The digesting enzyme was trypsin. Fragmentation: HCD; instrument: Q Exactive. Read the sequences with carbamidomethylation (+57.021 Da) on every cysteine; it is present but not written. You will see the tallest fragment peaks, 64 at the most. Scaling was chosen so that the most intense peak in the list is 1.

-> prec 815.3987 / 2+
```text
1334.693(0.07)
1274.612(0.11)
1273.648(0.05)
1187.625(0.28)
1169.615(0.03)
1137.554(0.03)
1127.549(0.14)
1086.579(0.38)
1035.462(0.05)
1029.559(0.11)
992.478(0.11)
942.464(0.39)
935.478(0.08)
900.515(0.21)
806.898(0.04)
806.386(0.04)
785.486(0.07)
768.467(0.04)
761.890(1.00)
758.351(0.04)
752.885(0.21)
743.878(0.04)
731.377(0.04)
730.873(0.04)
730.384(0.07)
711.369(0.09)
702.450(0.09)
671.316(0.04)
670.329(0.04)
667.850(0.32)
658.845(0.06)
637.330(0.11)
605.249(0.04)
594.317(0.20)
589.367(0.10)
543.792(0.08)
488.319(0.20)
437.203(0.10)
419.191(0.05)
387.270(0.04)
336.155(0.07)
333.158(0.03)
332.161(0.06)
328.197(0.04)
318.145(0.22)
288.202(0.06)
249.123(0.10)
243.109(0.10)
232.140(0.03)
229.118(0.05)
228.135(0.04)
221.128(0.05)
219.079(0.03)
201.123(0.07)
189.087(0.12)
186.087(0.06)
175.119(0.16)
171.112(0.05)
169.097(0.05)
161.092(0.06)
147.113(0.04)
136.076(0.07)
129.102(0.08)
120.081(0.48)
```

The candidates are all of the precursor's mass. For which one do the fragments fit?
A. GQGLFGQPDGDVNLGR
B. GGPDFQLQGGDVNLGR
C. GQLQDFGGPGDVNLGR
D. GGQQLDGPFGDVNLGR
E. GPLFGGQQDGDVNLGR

A fits best.

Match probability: 0.99
Identified fragments: 175.119: y1+, 232.140: y2+, 730.384: y7+, 942.464: y9+, 1127.549: y11+, 1274.612: y12+, 186.087: b2+, 243.109: b3+, 328.197: y3-NH3+, 670.329: b7-H2O+, 671.316: b7-NH3+, 333.158: int(FGQ), 120.081: F immonium